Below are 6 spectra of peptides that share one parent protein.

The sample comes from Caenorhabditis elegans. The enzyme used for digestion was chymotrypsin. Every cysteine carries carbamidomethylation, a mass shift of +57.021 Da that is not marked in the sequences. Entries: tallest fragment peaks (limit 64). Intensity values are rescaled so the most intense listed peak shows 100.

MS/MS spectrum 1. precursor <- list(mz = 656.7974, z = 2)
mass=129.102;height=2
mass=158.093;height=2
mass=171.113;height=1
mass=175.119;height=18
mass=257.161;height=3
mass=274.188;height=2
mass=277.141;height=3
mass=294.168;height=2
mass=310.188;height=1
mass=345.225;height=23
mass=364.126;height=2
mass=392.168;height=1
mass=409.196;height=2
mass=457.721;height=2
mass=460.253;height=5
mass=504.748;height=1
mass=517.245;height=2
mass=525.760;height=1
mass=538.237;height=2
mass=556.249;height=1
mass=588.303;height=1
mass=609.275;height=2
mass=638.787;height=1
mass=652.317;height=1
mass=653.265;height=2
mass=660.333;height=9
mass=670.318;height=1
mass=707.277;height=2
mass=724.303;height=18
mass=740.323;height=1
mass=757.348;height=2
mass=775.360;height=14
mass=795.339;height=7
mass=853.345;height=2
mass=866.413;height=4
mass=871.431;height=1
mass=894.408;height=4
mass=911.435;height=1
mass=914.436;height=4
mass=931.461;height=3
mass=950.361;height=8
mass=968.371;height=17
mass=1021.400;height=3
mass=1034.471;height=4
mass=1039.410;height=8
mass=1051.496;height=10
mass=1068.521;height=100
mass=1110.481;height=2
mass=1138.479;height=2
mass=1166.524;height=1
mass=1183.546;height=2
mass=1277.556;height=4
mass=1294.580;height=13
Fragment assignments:
ion	m/z
y1-NH3	158.093
int. AV	171.113
y1	175.119
y2-NH3	257.161
y2	274.188
int. HR	294.168
y3	345.225
b3-H2O	364.126
int. DHR	409.196
y8-NH3++	457.721
y4	460.253
y9-H2O++	525.760
b4	538.237
b5	653.265
y6	660.333
b6-NH3	707.277
b6	724.303
y7-H2O	757.348
y7	775.360
b7	853.345
y8-NH3	914.436
y8	931.461
b8-H2O	950.361
b8	968.371
b9-H2O	1021.400
b9	1039.410
y9-NH3	1051.496
y9	1068.521
a10	1110.481
b10	1138.479
y10-NH3	1166.524
y10	1183.546
Hits: {"EDHRDAEDAVR": "confident"}

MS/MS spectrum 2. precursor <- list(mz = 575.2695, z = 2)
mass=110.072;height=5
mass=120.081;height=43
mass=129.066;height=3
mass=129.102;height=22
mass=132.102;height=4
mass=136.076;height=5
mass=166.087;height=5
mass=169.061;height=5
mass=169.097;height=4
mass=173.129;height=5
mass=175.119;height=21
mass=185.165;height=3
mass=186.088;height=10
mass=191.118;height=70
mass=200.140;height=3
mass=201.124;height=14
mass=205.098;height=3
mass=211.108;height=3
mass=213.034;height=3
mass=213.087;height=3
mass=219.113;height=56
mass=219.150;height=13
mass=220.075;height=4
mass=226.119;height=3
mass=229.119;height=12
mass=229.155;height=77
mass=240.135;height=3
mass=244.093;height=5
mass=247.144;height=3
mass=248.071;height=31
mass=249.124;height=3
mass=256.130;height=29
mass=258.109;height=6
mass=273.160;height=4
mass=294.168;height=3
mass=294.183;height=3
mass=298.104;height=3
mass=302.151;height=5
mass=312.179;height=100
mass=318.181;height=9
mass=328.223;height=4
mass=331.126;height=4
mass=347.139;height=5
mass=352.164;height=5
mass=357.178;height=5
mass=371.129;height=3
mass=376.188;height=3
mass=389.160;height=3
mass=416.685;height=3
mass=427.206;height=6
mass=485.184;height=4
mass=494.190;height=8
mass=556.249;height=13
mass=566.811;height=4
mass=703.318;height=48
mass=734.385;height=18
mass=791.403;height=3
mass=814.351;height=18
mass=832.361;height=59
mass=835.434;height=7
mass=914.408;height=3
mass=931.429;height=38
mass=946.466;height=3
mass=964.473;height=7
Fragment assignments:
ion	m/z
immonium H	110.072
immonium F	120.081
y1	175.119
a2	191.118
int. VE-CO	201.124
int. VE-H2O	211.108
b2	219.113
int. FV-CO	219.150
int. VE	229.119
int. FV	247.144
y2-H2O	294.168
y2	312.179
b3	318.181
y5++	352.164
int. FVE	376.188
y6++	416.685
y3	427.206
y4	556.249
y5	703.318
y6-H2O	814.351
y6	832.361
y7-NH3	914.408
y7	931.429
Hits: {"AFVEFEDHR": "confident"}

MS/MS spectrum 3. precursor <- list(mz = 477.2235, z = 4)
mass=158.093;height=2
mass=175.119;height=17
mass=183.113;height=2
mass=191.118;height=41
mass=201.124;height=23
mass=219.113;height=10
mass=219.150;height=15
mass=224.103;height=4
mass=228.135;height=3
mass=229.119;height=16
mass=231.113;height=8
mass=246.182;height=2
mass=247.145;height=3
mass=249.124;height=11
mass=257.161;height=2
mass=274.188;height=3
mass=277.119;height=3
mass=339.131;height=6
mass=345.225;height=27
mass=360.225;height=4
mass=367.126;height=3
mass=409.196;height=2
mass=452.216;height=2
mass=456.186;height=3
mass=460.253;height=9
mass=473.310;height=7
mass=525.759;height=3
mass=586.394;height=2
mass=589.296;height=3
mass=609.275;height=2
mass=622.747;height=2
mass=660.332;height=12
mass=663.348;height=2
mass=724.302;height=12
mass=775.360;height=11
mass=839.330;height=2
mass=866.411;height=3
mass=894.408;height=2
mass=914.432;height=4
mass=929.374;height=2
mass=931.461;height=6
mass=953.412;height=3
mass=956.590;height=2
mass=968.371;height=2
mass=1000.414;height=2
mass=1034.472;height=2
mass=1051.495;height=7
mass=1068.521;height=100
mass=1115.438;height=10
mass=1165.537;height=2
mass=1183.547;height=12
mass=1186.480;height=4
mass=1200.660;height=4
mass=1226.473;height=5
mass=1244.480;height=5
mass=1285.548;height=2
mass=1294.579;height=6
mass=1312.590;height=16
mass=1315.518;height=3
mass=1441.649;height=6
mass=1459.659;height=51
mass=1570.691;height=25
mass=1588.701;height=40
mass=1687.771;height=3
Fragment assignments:
ion	m/z
y1-NH3	158.093
y1	175.119
a2	191.118
int. VE-CO	201.124
b2	219.113
int. FV-CO	219.150
int. VE	229.119
int. FV	247.145
int. EF-CO	249.124
y2-NH3	257.161
y2	274.188
int. EF	277.119
y3	345.225
int. DHR	409.196
y4	460.253
y9-H2O++	525.759
y5	589.296
y6	660.332
y7	775.360
y8-NH3	914.432
y8	931.461
y9-NH3	1051.495
y9	1068.521
y10-H2O	1165.537
y10	1183.547
y11-H2O	1294.579
y11	1312.590
y12-H2O	1441.649
y12	1459.659
y13-H2O	1570.691
y13	1588.701
y14	1687.771
Hits: {"AFVEFEDHRDAEDAVR": "confident"}

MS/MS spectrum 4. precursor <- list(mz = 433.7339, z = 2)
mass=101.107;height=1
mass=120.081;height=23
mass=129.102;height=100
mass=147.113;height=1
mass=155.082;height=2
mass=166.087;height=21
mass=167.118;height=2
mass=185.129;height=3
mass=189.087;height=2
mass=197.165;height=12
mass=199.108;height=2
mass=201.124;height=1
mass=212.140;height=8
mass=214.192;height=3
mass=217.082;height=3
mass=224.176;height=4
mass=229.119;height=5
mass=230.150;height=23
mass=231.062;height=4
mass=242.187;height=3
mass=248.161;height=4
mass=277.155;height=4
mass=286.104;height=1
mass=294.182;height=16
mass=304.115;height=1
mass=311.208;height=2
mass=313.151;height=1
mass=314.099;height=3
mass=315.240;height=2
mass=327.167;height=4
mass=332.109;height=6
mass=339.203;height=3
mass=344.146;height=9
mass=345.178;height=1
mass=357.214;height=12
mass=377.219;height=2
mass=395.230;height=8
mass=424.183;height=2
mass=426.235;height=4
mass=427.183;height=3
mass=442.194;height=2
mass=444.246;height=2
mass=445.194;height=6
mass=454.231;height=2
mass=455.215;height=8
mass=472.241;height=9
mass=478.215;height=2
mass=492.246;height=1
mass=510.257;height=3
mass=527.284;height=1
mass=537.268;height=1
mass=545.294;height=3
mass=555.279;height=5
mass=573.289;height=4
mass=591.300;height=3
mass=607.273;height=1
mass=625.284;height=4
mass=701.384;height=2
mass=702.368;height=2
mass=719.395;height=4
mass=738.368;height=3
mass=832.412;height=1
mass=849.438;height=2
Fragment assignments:
ion	m/z
a1	101.107
immonium F	120.081
y1	166.087
a2	214.192
b2-H2O	224.176
b2	242.187
y2-NH3	277.155
y2	294.182
int. DDT-H2O	314.099
int. DTK-H2O	327.167
int. DDT	332.109
b3-H2O	339.203
int. LDD	344.146
int. DTK	345.178
b3	357.214
y3-H2O	377.219
y3	395.230
a4	444.246
int. LDDT	445.194
b4-H2O	454.231
b4-NH3	455.215
b4	472.241
y4-H2O	492.246
y4	510.257
a5	545.294
b5-H2O	555.279
b5	573.289
y5-H2O	607.273
y5	625.284
b6	701.384
y6	738.368
Hits: {"KLDDTKF": "confident"}

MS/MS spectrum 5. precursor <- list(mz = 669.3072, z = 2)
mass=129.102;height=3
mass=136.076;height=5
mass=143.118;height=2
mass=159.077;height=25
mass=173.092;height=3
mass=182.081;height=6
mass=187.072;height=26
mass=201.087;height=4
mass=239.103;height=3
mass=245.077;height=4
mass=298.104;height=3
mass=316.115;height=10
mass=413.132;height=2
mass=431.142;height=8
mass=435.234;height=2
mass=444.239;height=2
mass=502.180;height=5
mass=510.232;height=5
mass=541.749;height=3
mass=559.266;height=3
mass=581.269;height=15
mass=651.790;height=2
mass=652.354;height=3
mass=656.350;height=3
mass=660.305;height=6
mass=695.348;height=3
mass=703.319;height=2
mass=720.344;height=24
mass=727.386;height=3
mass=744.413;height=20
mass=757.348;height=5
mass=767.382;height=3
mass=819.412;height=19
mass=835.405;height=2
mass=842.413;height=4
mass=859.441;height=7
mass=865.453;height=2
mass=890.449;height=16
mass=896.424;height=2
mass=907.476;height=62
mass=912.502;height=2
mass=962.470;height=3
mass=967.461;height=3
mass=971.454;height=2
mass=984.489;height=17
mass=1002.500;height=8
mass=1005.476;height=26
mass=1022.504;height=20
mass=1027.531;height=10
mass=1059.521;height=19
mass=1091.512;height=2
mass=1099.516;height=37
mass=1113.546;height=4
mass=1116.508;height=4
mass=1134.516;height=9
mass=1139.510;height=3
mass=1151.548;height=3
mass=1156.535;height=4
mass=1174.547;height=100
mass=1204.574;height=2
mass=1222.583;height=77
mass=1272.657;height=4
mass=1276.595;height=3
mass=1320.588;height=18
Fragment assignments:
ion	m/z
immonium Y	136.076
a2	159.077
int. AE-CO	173.092
y1	182.081
b2	187.072
int. AE	201.087
y2	239.103
int. ED	245.077
b3-H2O	298.104
b3	316.115
b4-H2O	413.132
b4	431.142
b5	502.180
y4	510.232
b10-NH3++	541.749
y5	581.269
p-H2O++	660.305
y6-NH3	720.344
b7	757.348
y7-NH3	819.412
y8-NH3	890.449
y8	907.476
b9-NH3	967.461
b9	984.489
y9-NH3	1005.476
y9	1022.504
b10	1099.516
y10-NH3	1134.516
b11-NH3	1139.510
y10	1151.548
b11	1156.535
y11-H2O	1204.574
y11	1222.583
Hits: {"DAEDAVRARDGY": "confident"}

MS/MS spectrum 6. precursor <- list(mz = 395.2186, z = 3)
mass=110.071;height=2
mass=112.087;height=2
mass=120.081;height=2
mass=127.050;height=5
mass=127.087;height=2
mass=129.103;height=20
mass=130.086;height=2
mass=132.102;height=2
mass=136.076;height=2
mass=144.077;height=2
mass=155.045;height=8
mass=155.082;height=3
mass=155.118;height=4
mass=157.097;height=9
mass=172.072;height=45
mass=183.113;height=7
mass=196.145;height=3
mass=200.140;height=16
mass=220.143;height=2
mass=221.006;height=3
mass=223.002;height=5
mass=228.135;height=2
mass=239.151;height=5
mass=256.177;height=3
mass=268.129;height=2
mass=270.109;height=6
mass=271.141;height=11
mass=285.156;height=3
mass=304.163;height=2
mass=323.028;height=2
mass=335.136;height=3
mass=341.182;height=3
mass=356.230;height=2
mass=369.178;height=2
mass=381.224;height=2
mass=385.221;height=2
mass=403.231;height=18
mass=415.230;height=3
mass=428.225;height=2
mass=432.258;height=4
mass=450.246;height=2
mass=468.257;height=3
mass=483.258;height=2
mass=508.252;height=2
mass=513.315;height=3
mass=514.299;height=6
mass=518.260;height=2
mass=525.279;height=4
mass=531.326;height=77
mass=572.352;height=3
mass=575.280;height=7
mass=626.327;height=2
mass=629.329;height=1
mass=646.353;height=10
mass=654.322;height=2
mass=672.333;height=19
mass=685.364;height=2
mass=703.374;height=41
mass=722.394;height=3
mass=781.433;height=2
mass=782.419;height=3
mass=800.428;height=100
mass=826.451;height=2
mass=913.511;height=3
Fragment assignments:
ion	m/z
immonium R-NH3	112.087
int. PG-CO	127.087
a2	129.103
y1-NH3	130.086
int. GN-CO	144.077
int. PG	155.082
b2	157.097
int. GN	172.072
int. NL-CO	200.140
int. NL	228.135
int. VR	256.177
int. PGD	270.109
b3	271.141
int. GNL	285.156
int. PGDV	369.178
int. VRE	385.221
y3-NH3	415.230
int. GDVR	428.225
y3	432.258
y4-H2O	513.315
y4-NH3	514.299
int. PGDVR	525.279
y4	531.326
y5-NH3	629.329
y5	646.353
int. PGDVRE	654.322
y6-H2O	685.364
y6	703.374
y7-H2O	782.419
y7	800.428
y8	913.511
Hits: {"VGNLPGDVREK": "confident"}

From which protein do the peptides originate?
Probable splicing factor, arginine/serine-rich 3 (rsp-3, Q9NEW6).

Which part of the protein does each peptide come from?
VGNLPGDVREK (13-23), AFVEFEDHR (49-57), AFVEFEDHRDAEDAVR (49-64), EDHRDAEDAVR (54-64), DAEDAVRARDGY (58-69), KLDDTKF (176-182).

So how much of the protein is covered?
39 of 258 amino acid residues (15%).